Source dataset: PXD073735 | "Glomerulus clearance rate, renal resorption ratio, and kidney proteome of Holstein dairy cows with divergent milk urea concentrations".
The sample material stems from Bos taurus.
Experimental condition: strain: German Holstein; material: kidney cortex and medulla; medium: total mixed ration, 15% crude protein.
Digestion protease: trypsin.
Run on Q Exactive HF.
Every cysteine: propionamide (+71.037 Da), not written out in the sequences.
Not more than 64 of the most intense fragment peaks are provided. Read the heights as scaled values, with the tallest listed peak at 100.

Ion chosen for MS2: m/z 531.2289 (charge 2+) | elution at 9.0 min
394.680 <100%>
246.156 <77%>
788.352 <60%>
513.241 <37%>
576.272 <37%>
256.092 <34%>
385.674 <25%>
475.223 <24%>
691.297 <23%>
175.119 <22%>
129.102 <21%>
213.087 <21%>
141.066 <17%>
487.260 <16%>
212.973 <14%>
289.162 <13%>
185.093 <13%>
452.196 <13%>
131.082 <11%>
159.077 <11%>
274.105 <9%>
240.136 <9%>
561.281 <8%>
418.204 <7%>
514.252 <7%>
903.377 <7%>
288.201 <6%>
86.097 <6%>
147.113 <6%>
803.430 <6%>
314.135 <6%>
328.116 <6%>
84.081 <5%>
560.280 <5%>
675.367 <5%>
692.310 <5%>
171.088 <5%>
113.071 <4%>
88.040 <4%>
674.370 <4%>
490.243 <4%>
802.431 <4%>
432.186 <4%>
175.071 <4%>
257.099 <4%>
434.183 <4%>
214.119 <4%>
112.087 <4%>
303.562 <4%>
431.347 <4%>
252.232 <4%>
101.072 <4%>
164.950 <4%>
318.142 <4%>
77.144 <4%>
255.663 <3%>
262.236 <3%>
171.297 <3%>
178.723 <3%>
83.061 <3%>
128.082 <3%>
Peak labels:
175.119  y(1)
289.162  y(3)
418.204  y(4)
475.223  y(5)
576.272  y(6)
691.297  y(7)
788.352  y(8)
394.680  y(8)²⁺
903.377  y(9)
452.196  y(9)²⁺
159.077  b(2)
274.105  b(3)
385.674  y(8)-H2O²⁺
141.066  b(2)-H2O
256.092  b(3)-H2O
131.082  a(2)
185.093  int DP-CO
213.087  int DP
314.135  int PDT
328.116  int DPD
88.040  Imm-D
112.087  Imm-R-NH3
Putative IDs:
* ASDPDTGEGGR (confidence 0.99)
Precursor error: +1.1 ppm | Matched intensity: 60% | Backbone bonds with an ion: 8 of 10